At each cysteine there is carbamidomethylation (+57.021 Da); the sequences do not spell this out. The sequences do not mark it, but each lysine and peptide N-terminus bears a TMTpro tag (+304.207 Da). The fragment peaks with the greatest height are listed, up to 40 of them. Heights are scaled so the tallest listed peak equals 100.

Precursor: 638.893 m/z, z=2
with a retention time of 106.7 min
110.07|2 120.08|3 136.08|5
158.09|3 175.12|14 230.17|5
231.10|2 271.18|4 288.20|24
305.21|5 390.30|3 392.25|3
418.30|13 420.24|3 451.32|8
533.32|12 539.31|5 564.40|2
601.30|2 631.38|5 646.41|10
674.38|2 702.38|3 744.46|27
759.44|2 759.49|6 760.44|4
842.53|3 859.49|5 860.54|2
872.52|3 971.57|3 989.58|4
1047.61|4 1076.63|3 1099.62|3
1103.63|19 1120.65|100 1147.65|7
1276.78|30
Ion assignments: 175.12: y1, 288.20: y2, 631.38: y5, 744.46: y6, 859.49: y7, 418.30: b1, 533.32: b2, 646.41: b3, 759.49: b4, 860.54: b5, 989.58: b6, 158.09: y1-NH3, 271.18: y2-NH3, 842.53: b5-H2O, 971.57: b6-H2O, 390.30: a1, 1276.78: p, 305.21: cleaved tag
Peptide call: IDILTELR, probability 0.99
Molecular formula: C51[13C]7H102N12[15N]2O17
Calculated mass: 1275.7723 Da
Backbone bonds with an ion: 7 of 7
Protein: Kinesin-like protein KIF2A (Kif2a, P28740)
Location: 670-677
Taxon: Mus musculus
Observed mass: 1275.771 Da
Order not fixed by the main ion series: none

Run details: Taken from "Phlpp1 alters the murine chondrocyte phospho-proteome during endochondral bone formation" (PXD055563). Source organism: Mus musculus. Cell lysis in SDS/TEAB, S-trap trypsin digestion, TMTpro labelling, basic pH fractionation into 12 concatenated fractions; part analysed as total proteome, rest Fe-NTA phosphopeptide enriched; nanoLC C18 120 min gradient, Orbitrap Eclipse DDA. The sample: material: chondrocytes; extract: total protein (unenriched); fraction: 09. The proteins had been digested by trypsin.